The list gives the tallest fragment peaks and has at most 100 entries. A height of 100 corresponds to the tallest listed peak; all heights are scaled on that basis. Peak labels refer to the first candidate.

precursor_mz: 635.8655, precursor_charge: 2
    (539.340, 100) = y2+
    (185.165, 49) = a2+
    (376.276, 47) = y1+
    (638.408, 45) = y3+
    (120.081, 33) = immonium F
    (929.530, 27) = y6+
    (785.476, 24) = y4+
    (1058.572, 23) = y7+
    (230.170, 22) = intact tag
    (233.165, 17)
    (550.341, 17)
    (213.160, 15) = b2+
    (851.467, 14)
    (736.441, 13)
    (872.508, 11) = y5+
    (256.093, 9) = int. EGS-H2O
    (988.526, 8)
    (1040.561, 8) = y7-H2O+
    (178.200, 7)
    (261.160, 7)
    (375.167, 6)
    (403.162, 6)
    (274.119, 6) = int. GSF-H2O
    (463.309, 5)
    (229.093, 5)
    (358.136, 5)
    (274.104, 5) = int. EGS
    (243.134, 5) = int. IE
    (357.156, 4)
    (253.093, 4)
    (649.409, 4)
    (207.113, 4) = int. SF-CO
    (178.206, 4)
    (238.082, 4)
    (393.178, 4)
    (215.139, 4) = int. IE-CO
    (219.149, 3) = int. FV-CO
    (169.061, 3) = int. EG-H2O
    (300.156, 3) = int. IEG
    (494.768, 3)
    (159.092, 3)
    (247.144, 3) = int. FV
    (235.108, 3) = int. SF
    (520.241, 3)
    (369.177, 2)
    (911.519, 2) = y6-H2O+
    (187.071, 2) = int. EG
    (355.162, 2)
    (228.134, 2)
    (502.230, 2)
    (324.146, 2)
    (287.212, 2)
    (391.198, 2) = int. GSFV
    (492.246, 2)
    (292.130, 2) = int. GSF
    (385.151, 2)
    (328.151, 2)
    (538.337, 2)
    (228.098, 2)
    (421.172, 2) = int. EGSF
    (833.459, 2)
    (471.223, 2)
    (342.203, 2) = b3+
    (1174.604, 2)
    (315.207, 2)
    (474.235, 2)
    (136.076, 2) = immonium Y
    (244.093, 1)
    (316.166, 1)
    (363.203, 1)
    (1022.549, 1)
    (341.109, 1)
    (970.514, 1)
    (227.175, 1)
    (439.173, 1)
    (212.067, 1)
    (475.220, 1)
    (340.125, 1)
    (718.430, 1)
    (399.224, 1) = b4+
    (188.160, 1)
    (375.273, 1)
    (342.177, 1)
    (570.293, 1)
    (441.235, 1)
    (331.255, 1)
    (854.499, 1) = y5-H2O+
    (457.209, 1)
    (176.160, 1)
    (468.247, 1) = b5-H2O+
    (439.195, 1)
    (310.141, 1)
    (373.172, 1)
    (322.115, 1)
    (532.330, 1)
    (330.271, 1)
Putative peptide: VIEGSFVYK(tmt) (near certain)
PTMs: a TMT 6/10/11-plex tag on K9
Chemical formula: C58[13C]4H96N11[15N]O16
Mass error: -0.6 ppm
Explained intensity: 69%
Backbone bonds with an ion: 7 of 8
Organism: Mus musculus
Neutral mass: 1269.716 Da

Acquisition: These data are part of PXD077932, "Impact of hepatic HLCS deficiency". Organism: Mus musculus. Sample conditions: run type: fraction series; material: liver; genotype: Hlcs floxed; time: 24 h fasted; tmt mix: eGFP-injected control and iCre-injected Hlcs liver knockout; fraction: 2. Enzyme used for proteolysis: trypsin. Recorded with HCD fragmentation (instrument: Orbitrap Fusion Lumos).